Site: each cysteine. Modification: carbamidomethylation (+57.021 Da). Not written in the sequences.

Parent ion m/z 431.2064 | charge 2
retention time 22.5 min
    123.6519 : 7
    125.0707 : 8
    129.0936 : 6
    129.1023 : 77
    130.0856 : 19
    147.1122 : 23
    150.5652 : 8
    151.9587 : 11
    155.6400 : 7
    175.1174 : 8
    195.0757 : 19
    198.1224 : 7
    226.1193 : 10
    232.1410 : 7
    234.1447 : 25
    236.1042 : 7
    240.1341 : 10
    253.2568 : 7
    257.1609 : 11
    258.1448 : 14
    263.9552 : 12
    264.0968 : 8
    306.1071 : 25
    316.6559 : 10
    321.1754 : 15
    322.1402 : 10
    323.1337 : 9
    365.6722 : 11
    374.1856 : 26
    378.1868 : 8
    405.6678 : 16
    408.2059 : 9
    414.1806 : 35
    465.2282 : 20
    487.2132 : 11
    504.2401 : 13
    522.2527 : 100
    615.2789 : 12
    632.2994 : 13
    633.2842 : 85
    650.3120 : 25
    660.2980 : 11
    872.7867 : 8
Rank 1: NPQGGSSSK - 99%
PTMs: none; Molecular formula: C33H56N12O15; Calculated mass: 860.3988 Da; Share of listed intensity explained: 66%; Cleavages seen: 8 of 8; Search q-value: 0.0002; Protein: Insulin receptor substrate 4 (IRS4, O14654); Protein positions: 795-803; Observed mass: 860.398 Da; Residues the ladder does not order: none
What each peak is:
y1 147.11
y2 234.14
y3 321.18
y4 408.21
y5 465.23
y6 522.25
y7 650.31
y8++ 374.19
y1-H2O 129.10
y1-NH3 130.09
y6-H2O 504.24
y7-H2O 632.30
y7-NH3 633.28
y7-H2O++ 316.66
y8-NH3++ 365.67
b2-NH3 195.08
b3-NH3 323.13
internal PQ-CO 198.12
internal PQ 226.12

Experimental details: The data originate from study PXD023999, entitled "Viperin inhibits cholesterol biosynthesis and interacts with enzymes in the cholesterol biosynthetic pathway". This sample is of Homo sapiens origin. Experimental condition: strain: HEK293T; material: cells; genotype: 3x-FLAG empty vector; treatment: anti-FLAG pull-down; extract: anti-FLAG immunoprecipitation. The proteins underwent trypsin digestion. These are HCD spectra acquired on Orbitrap Fusion.